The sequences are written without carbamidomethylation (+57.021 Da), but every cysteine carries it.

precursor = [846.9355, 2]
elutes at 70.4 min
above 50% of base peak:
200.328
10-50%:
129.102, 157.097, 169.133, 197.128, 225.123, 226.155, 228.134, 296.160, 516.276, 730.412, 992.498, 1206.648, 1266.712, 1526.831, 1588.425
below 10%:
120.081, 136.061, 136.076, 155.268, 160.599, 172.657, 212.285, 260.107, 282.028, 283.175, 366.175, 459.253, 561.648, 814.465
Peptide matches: {"VGAMQTIFDTIGPSQK": "probable"}
PTMs: none
Chemical formula: C74H121N19O24S
Theoretical neutral mass: 1691.8553 Da
Error: +0.7 ppm
Matched intensity: 38%
Bonds covered: 7 of 15
Protein: Acyl-CoA:lysophosphatidylglycerol acyltransferase 1 isoform X1 (552688, A0A7M7SQN0)
Order not fixed by the main ion series: V1-G2, M4-Q5, T6-I7, F8-D9, T10-I11, P13-K16
Annotation:
* 120.081 = Imm-F
* 129.102 = a(2)
* 157.097 = b(2)
* 228.134 = b(3)
* 260.107 = int. GAM
* 459.253 = y(4)
* 516.276 = y(5)
* 730.412 = y(7)
* 992.498 = y(9)
* 1206.648 = y(11)

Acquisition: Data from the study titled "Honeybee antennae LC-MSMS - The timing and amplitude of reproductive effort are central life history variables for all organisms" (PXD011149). Material from Apis mellifera was analysed. Digest: trypsin. Measurements were performed with Q Exactive as the instrument.